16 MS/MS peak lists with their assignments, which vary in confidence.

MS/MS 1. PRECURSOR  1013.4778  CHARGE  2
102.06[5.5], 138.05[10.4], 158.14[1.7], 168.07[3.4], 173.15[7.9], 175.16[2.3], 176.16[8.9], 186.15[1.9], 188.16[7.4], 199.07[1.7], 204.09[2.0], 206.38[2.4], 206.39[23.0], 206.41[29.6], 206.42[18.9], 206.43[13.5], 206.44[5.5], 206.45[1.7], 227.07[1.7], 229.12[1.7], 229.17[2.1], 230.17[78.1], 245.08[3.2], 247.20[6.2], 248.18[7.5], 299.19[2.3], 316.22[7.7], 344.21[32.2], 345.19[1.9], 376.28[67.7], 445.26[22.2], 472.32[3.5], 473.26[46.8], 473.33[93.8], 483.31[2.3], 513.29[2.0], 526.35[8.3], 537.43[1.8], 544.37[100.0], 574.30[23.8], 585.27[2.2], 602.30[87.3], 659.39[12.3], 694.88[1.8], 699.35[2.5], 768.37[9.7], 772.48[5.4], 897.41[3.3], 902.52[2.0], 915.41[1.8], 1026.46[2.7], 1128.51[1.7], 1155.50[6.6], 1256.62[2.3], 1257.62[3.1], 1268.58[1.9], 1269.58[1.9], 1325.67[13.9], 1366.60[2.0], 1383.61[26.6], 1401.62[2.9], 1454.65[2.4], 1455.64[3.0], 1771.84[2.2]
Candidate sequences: {"[TMT6plex]-NEEPS[Phospho]EEEIDAPK[TMT6plex] as its M+1 isotope": "99%"}
Intensity explained: 77%; Protein match: Nucleolar RNA helicase 2 (DDX21, Q9NR30)
Fragment assignments:
ion	m/z
imm(E)	102.06
ID internal	229.12
intact tag	230.17
a1	316.22
b1	344.21
y1	376.28
a2	445.26
b2	473.26
y2	473.33
y3-H2O	526.35
y3	544.37
a3	574.30
b3-NH3	585.27
b3	602.30
y4	659.39
b4	699.35
b5-H3PO4	768.37
y5	772.48
b6-H3PO4	897.41
b7-H3PO4	1026.46
b8-H3PO4	1155.50
b9-H3PO4	1268.58
b9-H3PO4+i	1269.58
y10-H3PO4	1325.67
b10-H3PO4	1383.61
b11-H3PO4	1454.65
b11-H3PO4+i	1455.64

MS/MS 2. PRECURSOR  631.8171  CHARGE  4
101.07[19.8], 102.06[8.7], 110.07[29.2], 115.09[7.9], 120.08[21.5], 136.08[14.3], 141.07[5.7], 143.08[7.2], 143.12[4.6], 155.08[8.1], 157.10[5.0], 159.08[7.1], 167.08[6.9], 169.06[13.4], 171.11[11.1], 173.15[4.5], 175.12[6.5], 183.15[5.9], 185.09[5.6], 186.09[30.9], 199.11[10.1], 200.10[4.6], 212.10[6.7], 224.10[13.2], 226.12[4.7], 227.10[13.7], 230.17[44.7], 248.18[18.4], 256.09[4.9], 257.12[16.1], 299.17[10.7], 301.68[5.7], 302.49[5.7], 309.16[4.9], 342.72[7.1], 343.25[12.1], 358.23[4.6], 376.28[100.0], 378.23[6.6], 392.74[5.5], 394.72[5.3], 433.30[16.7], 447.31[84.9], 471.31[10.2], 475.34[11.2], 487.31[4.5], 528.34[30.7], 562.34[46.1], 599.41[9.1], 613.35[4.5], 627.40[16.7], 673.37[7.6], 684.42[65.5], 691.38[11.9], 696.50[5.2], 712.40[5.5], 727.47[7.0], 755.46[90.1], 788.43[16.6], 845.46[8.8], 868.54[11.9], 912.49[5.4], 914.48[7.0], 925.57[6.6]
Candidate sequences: unknown

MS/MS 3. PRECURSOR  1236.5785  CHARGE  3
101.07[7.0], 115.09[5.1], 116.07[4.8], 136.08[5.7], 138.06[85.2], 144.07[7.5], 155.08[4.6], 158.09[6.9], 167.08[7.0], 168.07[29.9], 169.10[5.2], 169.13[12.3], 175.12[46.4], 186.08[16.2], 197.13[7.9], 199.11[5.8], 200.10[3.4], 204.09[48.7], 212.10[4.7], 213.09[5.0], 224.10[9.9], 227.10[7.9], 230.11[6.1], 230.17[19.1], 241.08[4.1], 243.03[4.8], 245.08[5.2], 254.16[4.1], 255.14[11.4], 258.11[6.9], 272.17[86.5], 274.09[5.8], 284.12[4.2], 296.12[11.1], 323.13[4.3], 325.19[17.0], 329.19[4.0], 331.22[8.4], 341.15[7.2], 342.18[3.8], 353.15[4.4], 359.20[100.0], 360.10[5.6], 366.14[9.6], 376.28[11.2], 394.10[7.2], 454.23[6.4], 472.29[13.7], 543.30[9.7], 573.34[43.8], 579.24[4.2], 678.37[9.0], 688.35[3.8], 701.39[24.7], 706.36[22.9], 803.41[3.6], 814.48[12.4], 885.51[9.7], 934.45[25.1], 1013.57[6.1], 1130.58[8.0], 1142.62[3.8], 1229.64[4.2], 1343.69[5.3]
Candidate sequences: no confident match

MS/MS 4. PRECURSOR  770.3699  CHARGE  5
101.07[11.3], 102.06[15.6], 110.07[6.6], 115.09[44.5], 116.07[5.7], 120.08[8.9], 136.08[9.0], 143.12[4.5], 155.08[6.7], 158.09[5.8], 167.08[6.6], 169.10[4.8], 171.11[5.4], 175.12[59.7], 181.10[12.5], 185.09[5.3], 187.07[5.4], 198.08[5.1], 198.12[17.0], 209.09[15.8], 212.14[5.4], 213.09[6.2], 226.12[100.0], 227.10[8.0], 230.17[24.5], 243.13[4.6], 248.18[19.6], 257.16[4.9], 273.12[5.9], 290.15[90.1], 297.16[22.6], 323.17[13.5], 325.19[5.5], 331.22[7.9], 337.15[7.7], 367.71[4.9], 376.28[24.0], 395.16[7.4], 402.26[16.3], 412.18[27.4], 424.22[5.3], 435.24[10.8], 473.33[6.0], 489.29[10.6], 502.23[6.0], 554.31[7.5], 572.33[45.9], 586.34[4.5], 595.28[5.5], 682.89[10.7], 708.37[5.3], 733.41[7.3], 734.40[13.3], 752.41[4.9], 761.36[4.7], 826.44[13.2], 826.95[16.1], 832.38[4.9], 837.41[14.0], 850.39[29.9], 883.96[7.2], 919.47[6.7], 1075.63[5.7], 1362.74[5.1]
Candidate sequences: unassigned

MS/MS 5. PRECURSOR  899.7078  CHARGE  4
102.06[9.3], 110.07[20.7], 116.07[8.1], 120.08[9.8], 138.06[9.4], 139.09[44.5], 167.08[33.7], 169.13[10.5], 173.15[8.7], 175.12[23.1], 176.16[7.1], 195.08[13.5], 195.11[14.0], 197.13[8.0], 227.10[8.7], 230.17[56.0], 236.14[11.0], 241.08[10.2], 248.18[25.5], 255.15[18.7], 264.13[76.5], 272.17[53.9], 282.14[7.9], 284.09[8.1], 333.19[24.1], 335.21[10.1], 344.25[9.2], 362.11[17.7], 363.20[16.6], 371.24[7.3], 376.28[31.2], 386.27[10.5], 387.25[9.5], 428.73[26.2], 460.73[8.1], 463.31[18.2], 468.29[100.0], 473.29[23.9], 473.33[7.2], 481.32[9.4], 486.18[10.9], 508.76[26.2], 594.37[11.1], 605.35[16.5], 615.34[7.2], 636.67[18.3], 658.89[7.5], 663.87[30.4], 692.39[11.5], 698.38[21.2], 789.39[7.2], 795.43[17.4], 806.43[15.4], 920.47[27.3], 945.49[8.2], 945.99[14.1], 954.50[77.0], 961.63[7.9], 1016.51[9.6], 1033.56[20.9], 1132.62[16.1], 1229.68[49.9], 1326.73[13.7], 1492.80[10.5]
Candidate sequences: {"[TMT6plex]-RAFK[TMT6plex]PEETSSNSDPPS[Phospho]PPVLNNSHPVPR as its M+1 isotope": "99%"}
Intensity explained: 61%; Protein match: Zinc finger C3H1 domain-containing protein (ZFC3H1, O60293)
Fragment assignments:
ion	m/z
imm(E)	102.06
imm(H)	110.07
imm(F)	120.08
PV-CO internal	169.13
y1	175.12
PP internal	195.11
PV internal	197.13
PE internal	227.10
intact tag	230.17
y2-NH3	255.15
y2	272.17
PPS[Phospho] internal	362.11
y3	371.24
b1	386.27
y4	468.29
b4²⁺	481.32
b6²⁺	594.37
y5	605.35
y11²⁺	615.34
b13³⁺	636.67
b7²⁺	658.89
y12²⁺	663.87
y6	692.39
y13-H3PO4²⁺	698.38
b17³⁺	789.39
y15-H3PO4²⁺	795.43
y7	806.43
y8	920.47
b13-H2O²⁺	945.49
b13-NH3²⁺	945.99
b13²⁺	954.50
b4	961.63
y9	1033.56
y10	1132.62
y11	1229.68
y12	1326.73
y14-H3PO4	1492.80

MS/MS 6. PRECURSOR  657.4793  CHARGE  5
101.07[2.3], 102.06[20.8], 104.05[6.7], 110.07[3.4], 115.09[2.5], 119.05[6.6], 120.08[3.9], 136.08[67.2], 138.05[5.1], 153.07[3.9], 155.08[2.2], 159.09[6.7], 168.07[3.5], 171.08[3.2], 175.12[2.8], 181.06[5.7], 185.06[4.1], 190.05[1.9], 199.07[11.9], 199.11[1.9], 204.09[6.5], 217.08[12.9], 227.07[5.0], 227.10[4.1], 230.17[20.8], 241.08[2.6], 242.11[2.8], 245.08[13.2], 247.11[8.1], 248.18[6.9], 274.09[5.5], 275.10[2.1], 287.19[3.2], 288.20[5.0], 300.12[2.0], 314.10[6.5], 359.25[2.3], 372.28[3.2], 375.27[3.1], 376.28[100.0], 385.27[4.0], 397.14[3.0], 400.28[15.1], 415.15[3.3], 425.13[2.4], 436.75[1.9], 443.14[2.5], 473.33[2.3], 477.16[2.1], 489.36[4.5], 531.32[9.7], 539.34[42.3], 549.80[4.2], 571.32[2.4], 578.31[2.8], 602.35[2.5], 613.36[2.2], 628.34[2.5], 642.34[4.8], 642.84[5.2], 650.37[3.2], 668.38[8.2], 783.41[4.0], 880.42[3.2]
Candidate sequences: unassigned

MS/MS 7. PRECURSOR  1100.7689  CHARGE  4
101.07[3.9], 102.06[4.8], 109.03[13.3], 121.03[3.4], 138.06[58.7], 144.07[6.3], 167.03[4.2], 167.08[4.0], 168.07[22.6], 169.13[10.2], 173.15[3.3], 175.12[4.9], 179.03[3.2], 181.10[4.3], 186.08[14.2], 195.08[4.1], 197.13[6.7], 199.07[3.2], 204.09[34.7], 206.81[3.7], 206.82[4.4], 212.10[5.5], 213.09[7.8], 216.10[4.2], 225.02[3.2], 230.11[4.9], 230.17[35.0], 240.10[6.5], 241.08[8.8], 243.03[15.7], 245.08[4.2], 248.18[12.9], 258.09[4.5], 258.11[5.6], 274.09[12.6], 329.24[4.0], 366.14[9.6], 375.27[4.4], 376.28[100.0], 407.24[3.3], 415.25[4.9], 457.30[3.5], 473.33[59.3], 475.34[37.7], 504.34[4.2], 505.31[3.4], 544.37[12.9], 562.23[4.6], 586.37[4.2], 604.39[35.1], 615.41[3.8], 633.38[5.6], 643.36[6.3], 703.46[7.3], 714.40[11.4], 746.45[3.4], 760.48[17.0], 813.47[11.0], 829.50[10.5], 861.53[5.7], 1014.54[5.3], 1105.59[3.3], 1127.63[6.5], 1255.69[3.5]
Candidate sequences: no confident match

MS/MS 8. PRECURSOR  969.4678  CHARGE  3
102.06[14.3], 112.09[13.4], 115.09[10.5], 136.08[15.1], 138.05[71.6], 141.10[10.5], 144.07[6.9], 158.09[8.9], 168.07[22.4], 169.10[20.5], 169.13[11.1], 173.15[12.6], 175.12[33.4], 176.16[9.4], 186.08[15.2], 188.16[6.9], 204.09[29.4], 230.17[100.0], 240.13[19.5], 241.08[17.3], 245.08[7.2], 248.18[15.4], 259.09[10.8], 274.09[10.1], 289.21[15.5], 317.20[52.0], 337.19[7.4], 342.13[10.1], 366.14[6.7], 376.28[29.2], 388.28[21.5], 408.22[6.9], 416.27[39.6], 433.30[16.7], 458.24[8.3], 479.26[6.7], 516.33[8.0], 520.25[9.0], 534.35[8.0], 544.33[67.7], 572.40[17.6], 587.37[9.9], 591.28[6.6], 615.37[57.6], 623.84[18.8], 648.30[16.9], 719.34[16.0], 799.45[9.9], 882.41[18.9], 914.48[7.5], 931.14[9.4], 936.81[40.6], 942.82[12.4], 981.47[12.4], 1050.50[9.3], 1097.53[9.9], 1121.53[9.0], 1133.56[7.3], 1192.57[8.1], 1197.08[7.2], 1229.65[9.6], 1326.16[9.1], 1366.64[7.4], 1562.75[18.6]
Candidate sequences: {"[TMT6plex]-SVQAPSYGARPVSSAAS[Phospho]VYAGAGGSGSR": "98%"}
Mass error: -3.7 ppm; Intensity explained: 61%; Protein match: Keratin, type I cytoskeletal 18 (KRT18, P05783)
Fragment assignments:
ion	m/z
imm(R-NH3)	112.09
imm(Y)	136.08
AP-CO internal	141.10
y1-NH3	158.09
AP internal	169.10
y1	175.12
intact tag	230.17
a1	289.21
b1	317.20
a2	388.28
b2	416.27
a3	516.33
y6	520.25
b3	544.33
a4	587.37
y7	591.28
b4	615.37
b10²⁺	623.84
y8	648.30
y9	719.34
b6	799.45
y10	882.41
b17-H3PO4²⁺	914.48
precursor-H3PO4³⁺	936.81
y11	981.47
y12-H3PO4	1050.50
y24-H3PO4²⁺	1097.53
y13-H3PO4	1121.53
y14-H3PO4	1192.57
y26-H3PO4²⁺	1197.08
b10-NH3	1229.65
b27²⁺	1366.64
y18-H3PO4	1562.75

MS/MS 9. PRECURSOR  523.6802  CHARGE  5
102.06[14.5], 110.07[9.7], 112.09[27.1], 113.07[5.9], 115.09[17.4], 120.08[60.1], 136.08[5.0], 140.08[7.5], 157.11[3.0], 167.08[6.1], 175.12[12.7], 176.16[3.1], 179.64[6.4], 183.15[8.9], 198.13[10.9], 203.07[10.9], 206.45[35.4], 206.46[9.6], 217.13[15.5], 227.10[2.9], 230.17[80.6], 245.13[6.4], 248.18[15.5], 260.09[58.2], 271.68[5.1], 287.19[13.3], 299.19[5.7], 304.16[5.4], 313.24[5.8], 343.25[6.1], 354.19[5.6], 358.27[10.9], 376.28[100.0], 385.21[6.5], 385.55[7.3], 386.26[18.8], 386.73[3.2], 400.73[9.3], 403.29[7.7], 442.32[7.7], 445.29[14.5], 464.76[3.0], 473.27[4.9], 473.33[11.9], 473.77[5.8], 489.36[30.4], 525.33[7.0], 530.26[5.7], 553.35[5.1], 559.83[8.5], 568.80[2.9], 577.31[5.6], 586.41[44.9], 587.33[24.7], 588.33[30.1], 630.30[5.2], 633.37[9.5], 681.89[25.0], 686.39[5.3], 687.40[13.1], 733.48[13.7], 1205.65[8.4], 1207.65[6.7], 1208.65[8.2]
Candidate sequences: {"[TMT6plex]-GVREEQRS[Phospho]PFNDRFPLK[TMT6plex] as its M+1 isotope": "99%"}
Intensity explained: 54%; Protein match: Pre-mRNA cleavage complex 2 protein Pcf11 (PCF11, O94913)
Fragment assignments:
ion	m/z
imm(E)	102.06
imm(R-NH3)	112.09
imm(F)	120.08
intact tag	230.17
b3²⁺	271.68
b1	287.19
a2	358.27
y1	376.28
VRE internal	385.21
b2	386.26
b5²⁺	400.73
y5²⁺	445.29
b6²⁺	464.76
y2	489.36
b3-NH3	525.33
y7²⁺	559.83
b8-H3PO4²⁺	577.31
y3	586.41
PFNDR internal	630.30
y8²⁺	633.37
y9²⁺	681.89
y4	733.48

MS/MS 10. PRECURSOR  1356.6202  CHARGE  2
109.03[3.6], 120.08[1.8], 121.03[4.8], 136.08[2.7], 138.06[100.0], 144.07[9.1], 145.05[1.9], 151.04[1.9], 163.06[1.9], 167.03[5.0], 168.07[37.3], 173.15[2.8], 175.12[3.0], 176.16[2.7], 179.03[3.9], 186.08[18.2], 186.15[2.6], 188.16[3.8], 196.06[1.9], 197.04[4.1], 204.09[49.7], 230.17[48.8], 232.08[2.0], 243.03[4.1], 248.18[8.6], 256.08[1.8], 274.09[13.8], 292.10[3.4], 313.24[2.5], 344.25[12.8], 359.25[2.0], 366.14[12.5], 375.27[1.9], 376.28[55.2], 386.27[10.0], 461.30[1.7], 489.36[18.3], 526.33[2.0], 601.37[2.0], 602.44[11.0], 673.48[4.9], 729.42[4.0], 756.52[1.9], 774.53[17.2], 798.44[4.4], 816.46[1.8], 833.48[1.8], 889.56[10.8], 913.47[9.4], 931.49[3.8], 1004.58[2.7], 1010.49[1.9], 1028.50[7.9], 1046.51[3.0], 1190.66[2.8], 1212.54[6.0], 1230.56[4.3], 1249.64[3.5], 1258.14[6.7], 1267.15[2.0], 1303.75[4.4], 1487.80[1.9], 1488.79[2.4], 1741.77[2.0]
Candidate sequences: unassigned

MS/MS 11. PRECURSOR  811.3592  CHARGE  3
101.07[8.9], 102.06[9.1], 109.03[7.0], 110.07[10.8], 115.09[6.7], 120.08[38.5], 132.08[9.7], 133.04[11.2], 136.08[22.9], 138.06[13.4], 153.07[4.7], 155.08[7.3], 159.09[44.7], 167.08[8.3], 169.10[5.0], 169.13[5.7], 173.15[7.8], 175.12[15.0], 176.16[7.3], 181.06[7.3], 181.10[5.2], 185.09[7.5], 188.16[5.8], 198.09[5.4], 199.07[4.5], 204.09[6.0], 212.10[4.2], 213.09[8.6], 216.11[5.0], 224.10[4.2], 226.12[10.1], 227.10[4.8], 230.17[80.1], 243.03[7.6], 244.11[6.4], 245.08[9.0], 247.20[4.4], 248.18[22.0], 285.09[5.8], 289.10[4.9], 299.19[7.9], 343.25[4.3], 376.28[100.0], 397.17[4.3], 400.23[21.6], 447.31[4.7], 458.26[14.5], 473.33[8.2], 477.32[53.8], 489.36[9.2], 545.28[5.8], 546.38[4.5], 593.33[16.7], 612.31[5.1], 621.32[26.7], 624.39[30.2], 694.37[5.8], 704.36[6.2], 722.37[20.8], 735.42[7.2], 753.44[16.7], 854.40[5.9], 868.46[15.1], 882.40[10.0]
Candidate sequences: no peptide assigned

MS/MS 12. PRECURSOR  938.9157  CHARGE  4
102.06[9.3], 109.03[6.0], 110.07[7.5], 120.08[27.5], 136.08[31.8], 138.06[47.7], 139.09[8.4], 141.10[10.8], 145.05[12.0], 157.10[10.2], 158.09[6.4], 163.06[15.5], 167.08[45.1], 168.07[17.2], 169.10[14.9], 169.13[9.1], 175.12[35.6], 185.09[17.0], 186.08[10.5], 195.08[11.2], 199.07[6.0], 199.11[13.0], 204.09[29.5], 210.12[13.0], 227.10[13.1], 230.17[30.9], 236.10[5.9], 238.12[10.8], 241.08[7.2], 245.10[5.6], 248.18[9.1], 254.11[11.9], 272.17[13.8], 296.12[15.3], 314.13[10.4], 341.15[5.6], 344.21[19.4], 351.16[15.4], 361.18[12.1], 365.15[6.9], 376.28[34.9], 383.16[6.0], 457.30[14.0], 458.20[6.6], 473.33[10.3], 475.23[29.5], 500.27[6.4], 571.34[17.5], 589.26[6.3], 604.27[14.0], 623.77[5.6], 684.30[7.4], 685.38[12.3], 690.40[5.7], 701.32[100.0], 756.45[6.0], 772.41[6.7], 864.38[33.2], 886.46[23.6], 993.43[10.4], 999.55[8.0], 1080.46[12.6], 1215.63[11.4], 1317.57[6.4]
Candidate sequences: {"[TMT6plex]-NLNNSNLFS[Phospho]PVNRDSENLAS[Phospho]PSEYPENGER": "80%", "[TMT6plex]-NLNNSNLFSPVNRDS[Phospho]ENLAS[Phospho]PSEYPENGER": "15%"}
Same sequence; the site is what is uncertain.
Protein match: Nuclear pore complex protein Nup98-Nup96 (NUP98, P52948)
Fragment assignments under the best match:
ion	m/z
imm(E)	102.06
imm(F)	120.08
imm(Y)	136.08
PS-CO internal	157.10
y1-NH3	158.09
PS-H2O internal	167.08
y1	175.12
PS internal	185.09
PE-CO internal	199.11
PE internal	227.10
intact tag	230.17
y4²⁺	238.12
PSE-H2O internal	296.12
PSE internal	314.13
PEN internal	341.15
b1	344.21
y6²⁺	351.16
y3	361.18
b2	457.30
y4-NH3	458.20
y4	475.23
b3	571.34
y10²⁺	589.26
y5	604.27
y11-H3PO4²⁺	623.77
y6-NH3	684.30
b4	685.38
y6	701.32
b5	772.41
y7	864.38
b6	886.46
y8	993.43
b7	999.55
y9	1080.46
b9-H3PO4	1215.63
y12-H3PO4	1317.57

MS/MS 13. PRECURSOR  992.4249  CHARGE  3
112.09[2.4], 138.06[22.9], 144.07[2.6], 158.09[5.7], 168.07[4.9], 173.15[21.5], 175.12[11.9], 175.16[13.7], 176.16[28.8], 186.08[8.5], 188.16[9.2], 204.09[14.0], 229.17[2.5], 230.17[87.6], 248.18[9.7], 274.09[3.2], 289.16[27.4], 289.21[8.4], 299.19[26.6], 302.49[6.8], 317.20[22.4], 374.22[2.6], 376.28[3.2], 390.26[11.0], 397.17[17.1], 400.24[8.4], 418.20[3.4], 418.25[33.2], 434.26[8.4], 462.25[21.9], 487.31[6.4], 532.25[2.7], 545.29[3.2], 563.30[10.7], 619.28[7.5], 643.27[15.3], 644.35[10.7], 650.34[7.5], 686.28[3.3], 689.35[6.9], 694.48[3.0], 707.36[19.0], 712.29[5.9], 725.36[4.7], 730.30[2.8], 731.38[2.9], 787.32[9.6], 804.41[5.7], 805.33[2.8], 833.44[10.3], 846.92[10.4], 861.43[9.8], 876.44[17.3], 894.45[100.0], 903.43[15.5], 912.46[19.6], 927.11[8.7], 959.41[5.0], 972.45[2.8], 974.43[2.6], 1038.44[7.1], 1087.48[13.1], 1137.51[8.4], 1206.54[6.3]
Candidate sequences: {"[TMT6plex]-STPESGDS[Phospho]DK[TMT6plex]ES[Phospho]VGSSSTSNEGGR": "95%"}
Mass error: +1.5 ppm; Intensity explained: 39%; Protein match: OTU domain-containing protein 7B (OTUD7B, Q6GQQ9)
Fragment assignments:
ion	m/z
imm(R-NH3)	112.09
y1-NH3	158.09
y1	175.12
intact tag	230.17
y3	289.16
a1	289.21
b1	317.20
a2	390.26
b2-H2O	400.24
y4	418.20
b2	418.25
a3	487.31
y5	532.25
y6	619.28
b4	644.35
b5	731.38
y15-H3PO4²⁺	846.92
b7	903.43
b8-H3PO4	972.45
y11	1038.44
b9-H3PO4	1087.48
y12	1137.51
y13-H3PO4	1206.54

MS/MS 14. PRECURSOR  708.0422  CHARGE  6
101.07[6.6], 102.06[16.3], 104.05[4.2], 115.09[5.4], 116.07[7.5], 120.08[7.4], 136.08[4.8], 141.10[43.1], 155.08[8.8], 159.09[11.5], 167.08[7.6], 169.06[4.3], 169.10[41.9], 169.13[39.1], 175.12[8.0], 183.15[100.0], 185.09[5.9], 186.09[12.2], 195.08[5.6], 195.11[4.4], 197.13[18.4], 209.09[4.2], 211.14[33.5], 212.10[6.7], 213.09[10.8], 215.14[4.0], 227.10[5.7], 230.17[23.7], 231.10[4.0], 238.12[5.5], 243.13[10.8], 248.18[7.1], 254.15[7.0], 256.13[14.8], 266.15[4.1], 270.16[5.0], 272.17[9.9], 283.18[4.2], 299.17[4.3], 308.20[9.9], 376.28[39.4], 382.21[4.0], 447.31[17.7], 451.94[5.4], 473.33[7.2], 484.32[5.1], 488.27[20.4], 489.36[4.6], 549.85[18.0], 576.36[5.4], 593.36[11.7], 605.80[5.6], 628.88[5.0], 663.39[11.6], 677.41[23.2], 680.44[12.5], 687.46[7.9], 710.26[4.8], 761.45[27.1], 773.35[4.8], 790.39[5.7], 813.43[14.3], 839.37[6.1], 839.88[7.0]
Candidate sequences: not identified

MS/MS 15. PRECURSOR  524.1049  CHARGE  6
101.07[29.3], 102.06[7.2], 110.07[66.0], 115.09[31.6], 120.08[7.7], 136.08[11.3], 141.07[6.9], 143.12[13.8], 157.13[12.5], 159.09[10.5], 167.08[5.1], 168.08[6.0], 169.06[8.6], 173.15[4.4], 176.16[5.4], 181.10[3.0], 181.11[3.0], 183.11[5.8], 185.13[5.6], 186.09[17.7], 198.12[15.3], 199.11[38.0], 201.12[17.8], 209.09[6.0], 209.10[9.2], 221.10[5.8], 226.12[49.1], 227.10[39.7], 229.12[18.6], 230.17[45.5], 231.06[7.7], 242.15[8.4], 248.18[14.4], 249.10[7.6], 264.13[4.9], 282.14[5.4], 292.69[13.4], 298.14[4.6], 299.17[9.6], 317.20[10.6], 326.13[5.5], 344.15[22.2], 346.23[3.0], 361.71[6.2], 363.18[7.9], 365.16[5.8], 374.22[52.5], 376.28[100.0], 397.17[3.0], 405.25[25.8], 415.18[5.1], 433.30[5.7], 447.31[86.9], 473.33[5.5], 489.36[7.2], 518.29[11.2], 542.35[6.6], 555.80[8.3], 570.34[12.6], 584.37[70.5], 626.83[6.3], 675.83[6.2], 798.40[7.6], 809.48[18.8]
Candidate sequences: unknown

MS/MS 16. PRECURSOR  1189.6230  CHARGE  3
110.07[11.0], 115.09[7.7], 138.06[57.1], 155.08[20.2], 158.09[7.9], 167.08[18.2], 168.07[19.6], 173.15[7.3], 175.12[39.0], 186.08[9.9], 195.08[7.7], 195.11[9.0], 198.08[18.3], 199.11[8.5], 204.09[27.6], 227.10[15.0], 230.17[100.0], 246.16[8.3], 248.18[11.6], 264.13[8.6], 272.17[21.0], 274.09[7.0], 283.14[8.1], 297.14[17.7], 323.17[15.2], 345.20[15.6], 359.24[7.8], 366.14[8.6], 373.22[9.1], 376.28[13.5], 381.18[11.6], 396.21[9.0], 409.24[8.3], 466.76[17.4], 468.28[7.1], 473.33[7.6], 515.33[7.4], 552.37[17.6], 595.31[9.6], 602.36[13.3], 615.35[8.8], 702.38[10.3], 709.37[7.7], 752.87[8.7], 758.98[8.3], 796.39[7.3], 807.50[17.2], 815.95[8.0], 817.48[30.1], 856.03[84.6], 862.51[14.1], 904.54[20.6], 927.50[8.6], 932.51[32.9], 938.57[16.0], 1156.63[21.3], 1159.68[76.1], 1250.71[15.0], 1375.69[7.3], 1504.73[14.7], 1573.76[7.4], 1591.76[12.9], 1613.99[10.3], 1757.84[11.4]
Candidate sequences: {"[TMT6plex]-DK[TMT6plex]DDQEWESPS[Phospho]PPK[TMT6plex]PTVFISGVIAR as its M+1 isotope": "98%"}
Intensity explained: 57%; Protein match: Death-associated protein 1 (DAP, P51397)
Fragment assignments:
ion	m/z
y1-NH3	158.09
y1	175.12
PP internal	195.11
PT internal	199.11
intact tag	230.17
y2	246.16
b1	345.20
y3	359.24
b3²⁺	409.24
b4²⁺	466.76
y5	515.33
PPK[TMT6plex] internal	552.37
b6²⁺	595.31
y6	602.36
b8²⁺	752.87
y12²⁺	758.98
b9²⁺	796.39
y13²⁺	807.50
b3	817.48
y14²⁺	856.03
y8	862.51
b4	932.51
precursor-H3PO4³⁺	1156.63
y11	1159.68
b7	1375.69
b8	1504.73
b9-H2O	1573.76
b9	1591.76
y13	1613.99
b11-H3PO4	1757.84

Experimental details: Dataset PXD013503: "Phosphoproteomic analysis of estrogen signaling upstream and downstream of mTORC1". Species: Homo sapiens. The instrument was Q Exactive.